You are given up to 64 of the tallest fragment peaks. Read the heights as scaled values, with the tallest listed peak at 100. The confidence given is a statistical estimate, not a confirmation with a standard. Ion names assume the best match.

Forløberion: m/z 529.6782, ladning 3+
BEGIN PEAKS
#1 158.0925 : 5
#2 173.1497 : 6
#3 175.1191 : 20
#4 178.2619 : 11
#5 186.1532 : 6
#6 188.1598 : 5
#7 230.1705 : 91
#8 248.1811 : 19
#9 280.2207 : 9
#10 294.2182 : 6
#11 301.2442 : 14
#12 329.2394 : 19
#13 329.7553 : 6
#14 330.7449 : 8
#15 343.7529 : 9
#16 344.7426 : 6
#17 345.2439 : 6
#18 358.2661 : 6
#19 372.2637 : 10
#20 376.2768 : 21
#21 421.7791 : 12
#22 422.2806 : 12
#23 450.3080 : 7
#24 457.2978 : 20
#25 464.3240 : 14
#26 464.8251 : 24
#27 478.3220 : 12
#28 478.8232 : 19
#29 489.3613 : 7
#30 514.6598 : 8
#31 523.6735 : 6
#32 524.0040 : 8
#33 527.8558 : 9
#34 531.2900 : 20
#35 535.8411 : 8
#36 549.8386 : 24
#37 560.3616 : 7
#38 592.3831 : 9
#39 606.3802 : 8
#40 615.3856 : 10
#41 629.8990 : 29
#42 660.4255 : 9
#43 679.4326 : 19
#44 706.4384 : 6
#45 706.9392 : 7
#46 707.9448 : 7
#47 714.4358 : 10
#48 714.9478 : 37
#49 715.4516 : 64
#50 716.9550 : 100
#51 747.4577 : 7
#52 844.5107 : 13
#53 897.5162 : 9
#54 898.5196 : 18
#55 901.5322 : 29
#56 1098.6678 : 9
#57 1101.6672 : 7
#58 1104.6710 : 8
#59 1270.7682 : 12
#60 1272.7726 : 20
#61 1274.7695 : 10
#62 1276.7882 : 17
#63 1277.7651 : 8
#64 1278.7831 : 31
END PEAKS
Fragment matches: 230.1705 is cleaved tag, 301.2442 is a1, 329.2394 is b1, 343.7529 is b2++, 358.2661 is y1-H2O, 372.2637 is b3++, 376.2768 is y1, 489.3613 is y2, 523.6735 is p-H2O+++, 524.0040 is p-NH3+++, 549.8386 is b7++, 606.3802 is b8++, 629.8990 is y8++, 660.4255 is y4, 747.4577 is y5, 844.5107 is y6, 901.5322 is y7, 1098.6678 is b7
Candidate: (tmt)-VK(tmt)GPSGNLK(tmt)
Probability: 99%
Modified residues: a TMT 6/10/11-plex tag on the N-terminus, a TMT 6/10/11-plex tag on K2 and a TMT 6/10/11-plex tag on K9; Molecular formula: C63[13C]12H130N15[15N]3O18; Theoretical neutral mass: 1586.0124 Da; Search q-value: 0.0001; Neutral mass: 1586.013 Da

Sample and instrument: This sample is of Cricetulus griseus origin. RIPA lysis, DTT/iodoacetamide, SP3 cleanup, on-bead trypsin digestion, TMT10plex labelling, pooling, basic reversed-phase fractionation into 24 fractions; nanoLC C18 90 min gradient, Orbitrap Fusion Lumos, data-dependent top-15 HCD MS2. Sample conditions: tmt channels: CHO-K1-IgG cells, CHL-YN-IgG cells, lung tissue (triplicates); fraction: 24. The proteins were cleaved with trypsin. Instrument: Orbitrap Fusion Lumos (fragmentation by HCD).